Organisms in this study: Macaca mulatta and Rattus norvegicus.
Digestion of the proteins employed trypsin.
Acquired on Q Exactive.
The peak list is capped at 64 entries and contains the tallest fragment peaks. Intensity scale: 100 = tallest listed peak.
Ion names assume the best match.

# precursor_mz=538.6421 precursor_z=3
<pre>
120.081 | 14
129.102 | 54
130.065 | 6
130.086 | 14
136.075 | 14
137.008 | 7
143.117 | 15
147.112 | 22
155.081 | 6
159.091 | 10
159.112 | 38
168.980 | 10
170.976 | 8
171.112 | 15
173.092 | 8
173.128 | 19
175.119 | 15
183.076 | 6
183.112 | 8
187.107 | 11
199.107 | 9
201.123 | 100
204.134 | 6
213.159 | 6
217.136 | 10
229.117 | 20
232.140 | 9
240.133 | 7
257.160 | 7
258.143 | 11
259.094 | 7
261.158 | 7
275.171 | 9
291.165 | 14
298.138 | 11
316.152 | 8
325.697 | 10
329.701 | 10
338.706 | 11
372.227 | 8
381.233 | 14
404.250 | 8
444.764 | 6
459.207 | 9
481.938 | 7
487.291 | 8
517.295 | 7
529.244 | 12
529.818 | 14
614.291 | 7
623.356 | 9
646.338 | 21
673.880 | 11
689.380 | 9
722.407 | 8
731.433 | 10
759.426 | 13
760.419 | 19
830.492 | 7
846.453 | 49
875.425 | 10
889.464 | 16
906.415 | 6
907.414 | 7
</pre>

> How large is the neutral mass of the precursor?
The neutral mass is 1612.904 Da, from (m/z − 1.00728) × 3.

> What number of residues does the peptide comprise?
16 amino acid residues.

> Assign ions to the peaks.
147.112 (y1+), 204.134 (y2+), 291.165 (y3+), 404.250 (y4+), 731.433 (y7+), 830.492 (y8+), 623.356 (y12++), 673.880 (y13++), 722.407 (y14++), 481.938 (y14+++), 171.112 (b2+), 129.102 (y1-H2O+), 130.086 (y1-NH3+), 187.107 (y2-NH3+), 143.117 (a2+)

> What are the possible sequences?
#1 VAPTSAEKVDLVLSGK, 0.99
Likely interfering peptide: DLSLEEIQK, 2+, precursor 537.79. Ions: 229.117 (b2+), 275.171 (y2+), 316.152 (b3+), 517.295 (y4+), 646.338 (y5+), 759.426 (y6+), 846.453 (y7+)